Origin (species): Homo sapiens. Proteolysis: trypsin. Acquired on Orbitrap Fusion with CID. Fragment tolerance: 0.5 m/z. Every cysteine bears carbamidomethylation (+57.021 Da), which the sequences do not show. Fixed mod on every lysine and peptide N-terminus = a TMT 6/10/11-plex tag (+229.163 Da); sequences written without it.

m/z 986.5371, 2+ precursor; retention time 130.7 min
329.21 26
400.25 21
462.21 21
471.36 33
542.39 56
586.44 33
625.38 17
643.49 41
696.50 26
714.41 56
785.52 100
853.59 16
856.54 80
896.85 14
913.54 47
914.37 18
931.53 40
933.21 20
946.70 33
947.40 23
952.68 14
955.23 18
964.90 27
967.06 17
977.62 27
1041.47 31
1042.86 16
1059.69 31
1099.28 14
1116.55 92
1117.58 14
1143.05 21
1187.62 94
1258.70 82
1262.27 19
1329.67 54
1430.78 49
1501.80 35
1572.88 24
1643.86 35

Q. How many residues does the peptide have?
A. A total of 19 residues.

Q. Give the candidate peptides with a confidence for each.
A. VAAATAAAGAGPAMAVWTR - 0.99

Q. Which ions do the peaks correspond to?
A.
ion	m/z
y(3)	462.21
y(8)	931.53
y(10)	1059.69
y(11)	1116.55
y(12)	1187.62
y(13)	1258.70
y(14)	1329.67
y(15)	1430.78
y(16)	1501.80
y(17)	1572.88
y(18)	1643.86
b(1)	329.21
b(2)	400.25
b(3)	471.36
b(4)	542.39
b(5)	643.49
b(6)	714.41
b(7)	785.52
b(8)	856.54
b(9)	913.54
b(5)-H2O	625.38
b(6)-H2O	696.50
prec-H2O++	977.62
b(9) iso1	914.37
y(11) iso1	1117.58

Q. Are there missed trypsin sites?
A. No.